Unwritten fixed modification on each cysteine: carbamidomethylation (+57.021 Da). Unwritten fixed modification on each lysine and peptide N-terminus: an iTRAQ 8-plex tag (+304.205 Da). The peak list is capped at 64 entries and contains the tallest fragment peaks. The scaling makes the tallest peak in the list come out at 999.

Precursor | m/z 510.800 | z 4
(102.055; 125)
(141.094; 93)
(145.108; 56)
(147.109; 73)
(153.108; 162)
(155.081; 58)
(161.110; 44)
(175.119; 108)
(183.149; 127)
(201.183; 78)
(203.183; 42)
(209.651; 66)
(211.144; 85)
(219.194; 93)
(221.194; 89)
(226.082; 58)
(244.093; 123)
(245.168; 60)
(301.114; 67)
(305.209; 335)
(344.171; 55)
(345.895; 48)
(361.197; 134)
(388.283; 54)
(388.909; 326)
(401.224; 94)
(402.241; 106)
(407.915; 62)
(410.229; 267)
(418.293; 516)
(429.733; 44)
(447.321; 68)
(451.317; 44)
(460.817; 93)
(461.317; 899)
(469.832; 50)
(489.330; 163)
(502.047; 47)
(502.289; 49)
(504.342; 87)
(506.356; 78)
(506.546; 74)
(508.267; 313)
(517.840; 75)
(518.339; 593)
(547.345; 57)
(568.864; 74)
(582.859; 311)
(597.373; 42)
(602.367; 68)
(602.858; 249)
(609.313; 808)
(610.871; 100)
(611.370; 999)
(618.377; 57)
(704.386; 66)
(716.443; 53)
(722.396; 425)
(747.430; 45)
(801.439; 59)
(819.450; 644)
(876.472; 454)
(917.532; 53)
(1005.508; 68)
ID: IAKNEGPLTFWR
Certainty: 0.99
PTMs: only the fixed ones
Chemical formula: C81[13C]14H150N24[15N]2O23
Explained intensity: 79%
Backbone bonds with an ion: 11 of 11
From protein: Uncharacterized protein (PTTT1_LOCUS12726, A0A8J9S1X8)
Organism: Phaeodactylum tricornutum
Residues whose order the peaks leave open: none
Matched peaks:
b6²⁺	611.370
b3²⁺	461.317
y4	609.313
y6	819.450
b4²⁺	518.339
b1	418.293
y7	876.472
y5	722.396
intact tag	305.209
y3	508.267
b5²⁺	582.859
y6²⁺	410.229
b6-NH3²⁺	602.858
b2	489.330
y2	361.197
internal PL-CO	183.149
E immonium	102.055
internal NE	244.093
y1	175.119
y6-H2O²⁺	401.224
internal AK	504.342
internal PL	211.144
prec-NH3⁴⁺	506.546
b6-H2O²⁺	602.367
y8	1005.508
internal NEG	301.114
y5-H2O	704.386
y6-H2O	801.439
internal GP	155.081
internal NE-H2O	226.082
internal KN	547.345
y2-NH3	344.171
b8²⁺	716.443
internal AKNE	747.430
y7-H2O²⁺	429.733

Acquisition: Origin (species): Phaeodactylum tricornutum. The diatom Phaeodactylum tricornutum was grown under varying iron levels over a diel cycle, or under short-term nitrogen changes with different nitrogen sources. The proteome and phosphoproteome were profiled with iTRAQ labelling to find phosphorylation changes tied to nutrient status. Trypsin digestion, iTRAQ 8-plex labelling, fractionation, IMAC phosphopeptide enrichment for phospho runs, LC-MS/MS on LTQ Orbitrap Velos or Velos Pro. Sample details: material: cells. Peptides were generated by digestion with trypsin. Source instrument: LTQ Orbitrap Velos.